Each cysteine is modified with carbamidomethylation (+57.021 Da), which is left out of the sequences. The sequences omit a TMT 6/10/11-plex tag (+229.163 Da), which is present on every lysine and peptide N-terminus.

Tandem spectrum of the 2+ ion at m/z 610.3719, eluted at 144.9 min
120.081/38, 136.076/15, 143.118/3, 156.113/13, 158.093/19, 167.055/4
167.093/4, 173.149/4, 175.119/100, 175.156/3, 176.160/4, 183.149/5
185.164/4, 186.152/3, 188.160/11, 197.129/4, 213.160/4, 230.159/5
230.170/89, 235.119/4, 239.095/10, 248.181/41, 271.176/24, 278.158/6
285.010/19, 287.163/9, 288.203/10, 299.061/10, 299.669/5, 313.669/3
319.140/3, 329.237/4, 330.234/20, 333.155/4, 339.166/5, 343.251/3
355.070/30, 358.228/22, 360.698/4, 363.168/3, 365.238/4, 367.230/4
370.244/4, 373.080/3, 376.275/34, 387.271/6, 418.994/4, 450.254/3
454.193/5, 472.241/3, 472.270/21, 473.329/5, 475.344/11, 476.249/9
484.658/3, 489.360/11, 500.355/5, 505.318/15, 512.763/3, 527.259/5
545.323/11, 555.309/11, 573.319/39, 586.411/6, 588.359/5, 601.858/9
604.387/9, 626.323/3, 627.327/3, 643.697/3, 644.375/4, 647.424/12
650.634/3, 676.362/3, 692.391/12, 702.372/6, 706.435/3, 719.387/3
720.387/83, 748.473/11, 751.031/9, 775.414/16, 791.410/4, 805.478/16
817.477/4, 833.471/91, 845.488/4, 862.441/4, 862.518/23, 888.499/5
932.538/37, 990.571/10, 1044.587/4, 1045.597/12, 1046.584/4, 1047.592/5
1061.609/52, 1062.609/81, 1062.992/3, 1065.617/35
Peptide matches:
- QNTFLVLR [confident]
Precursor error: +0.4 ppm
Backbone bonds with an ion: 7 of 7
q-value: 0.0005
Protein match: Aspartate--tRNA ligase, mitochondrial (DARS2, Q6PI48)
Protein's organism: Homo sapiens
Explained peaks: F immonium = 120.081, y1-17 = 158.093, y1 = 175.119, int LV-28 = 185.164, int LV = 213.160, intact tag = 230.170, y2-17 = 271.176, y2 = 288.203, a1 = 330.234, b1 = 358.228, int NTF = 363.168, y3-17 = 370.244, y3 = 387.271, b2 = 472.270, int NTFL = 476.249, y4 = 500.355, a3 = 545.323, b3-18 = 555.309, b3 = 573.319, prec-17^2 = 601.858, y5 = 647.424, a4 = 692.391, b4-18 = 702.372, b4 = 720.387, y6 = 748.473, a5 = 805.478, b5 = 833.471, y7-17 = 845.488, y7 = 862.518, b6 = 932.538

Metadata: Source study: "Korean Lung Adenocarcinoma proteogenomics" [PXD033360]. Origin (species): Homo sapiens. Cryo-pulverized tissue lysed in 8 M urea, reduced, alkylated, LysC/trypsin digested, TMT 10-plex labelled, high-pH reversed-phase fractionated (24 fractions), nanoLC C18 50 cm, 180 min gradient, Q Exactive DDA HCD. The sample: material: lung tissue; clinical group: never-smoker lung adenocarcinoma without EGFR or ALK alteration; extract: tryptic peptides, high-pH reversed-phase fraction, global proteome; fraction: 12. For digestion, trypsin was used. Recorded with HCD fragmentation (instrument: Q Exactive).